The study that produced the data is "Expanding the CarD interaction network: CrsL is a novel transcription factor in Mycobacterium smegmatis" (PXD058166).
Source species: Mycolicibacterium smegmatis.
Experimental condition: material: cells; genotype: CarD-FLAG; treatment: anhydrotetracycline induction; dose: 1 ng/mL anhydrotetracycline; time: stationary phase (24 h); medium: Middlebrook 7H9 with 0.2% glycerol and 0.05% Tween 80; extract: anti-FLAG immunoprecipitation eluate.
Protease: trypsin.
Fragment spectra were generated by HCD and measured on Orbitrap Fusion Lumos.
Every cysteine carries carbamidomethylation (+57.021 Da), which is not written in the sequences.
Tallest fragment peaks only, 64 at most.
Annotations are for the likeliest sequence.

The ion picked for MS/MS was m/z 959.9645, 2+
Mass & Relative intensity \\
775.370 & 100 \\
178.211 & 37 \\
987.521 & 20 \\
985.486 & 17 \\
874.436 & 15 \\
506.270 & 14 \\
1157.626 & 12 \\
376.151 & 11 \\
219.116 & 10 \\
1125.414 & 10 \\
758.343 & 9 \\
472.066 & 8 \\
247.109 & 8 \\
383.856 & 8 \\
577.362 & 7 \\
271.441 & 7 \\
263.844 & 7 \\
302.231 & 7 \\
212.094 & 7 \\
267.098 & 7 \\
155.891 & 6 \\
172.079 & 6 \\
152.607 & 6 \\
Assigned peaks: y7 (775.370); y9 (987.521); y8 (874.436); y4 (506.270); y11 (1157.626); b3 (376.151); a2 (219.116); y7-17 (758.343); b2 (247.109)
Peptide call: M[Oxidation]VEEQEGILVPGDSPFR
Probability: 0.90
Molecular formula: C83H131N21O29S | Bond coverage: 7 of 16 | Neutral mass: 1917.914 Da